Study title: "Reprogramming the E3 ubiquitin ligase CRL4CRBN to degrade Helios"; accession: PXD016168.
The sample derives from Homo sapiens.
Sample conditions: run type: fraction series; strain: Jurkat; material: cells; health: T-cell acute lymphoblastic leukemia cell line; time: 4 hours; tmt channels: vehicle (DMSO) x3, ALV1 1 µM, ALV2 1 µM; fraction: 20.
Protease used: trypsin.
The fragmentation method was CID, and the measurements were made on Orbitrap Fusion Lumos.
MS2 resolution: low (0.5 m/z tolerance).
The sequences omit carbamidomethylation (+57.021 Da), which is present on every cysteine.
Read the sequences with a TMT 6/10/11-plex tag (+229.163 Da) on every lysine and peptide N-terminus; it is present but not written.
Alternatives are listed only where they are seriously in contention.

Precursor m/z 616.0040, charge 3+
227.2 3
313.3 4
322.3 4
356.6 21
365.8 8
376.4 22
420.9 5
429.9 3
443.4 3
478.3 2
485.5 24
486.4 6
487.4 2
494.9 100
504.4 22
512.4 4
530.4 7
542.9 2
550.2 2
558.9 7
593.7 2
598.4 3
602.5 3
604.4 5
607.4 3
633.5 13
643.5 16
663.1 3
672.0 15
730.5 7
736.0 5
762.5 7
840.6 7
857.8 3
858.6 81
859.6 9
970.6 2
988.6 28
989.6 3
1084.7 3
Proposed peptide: AAASLSQPEEEQK 0.99
PTMs: only the fixed ones
Precursor error: +0.9 ppm
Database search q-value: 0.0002
Source protein: Protein timeless homolog (TIMELESS, Q9UNS1)
Residues: 1094-1106
Taxon: Homo sapiens
Neutral mass: 1844.990 Da
Residues the ladder does not order: A1-A3
Peak identities:
- b(6)(2+), 365.8
- y(1), 376.4
- b(7)-H2O(2+), 420.9
- b(7)(2+), 429.9
- b(3), 443.4
- b(8)(2+), 478.3
- y(6)(2+), 494.9
- y(2), 504.4
- b(4)-H2O, 512.4
- b(4), 530.4
- b(9)(2+), 542.9
- y(7)(2+), 558.9
- b(10)-H2O(2+), 598.4
- y(8)(2+), 602.5
- b(10)(2+), 607.4
- y(3), 633.5
- b(5), 643.5
- b(11)-H2O(2+), 663.1
- b(11)(2+), 672.0
- b(6), 730.5
- b(12)(2+), 736.0
- y(4), 762.5
- b(7)-H2O, 840.6
- b(7), 858.6
- b(7) isotope, 859.6
- y(6)-H2O, 970.6
- y(6), 988.6
- y(6) isotope, 989.6
- b(9), 1084.7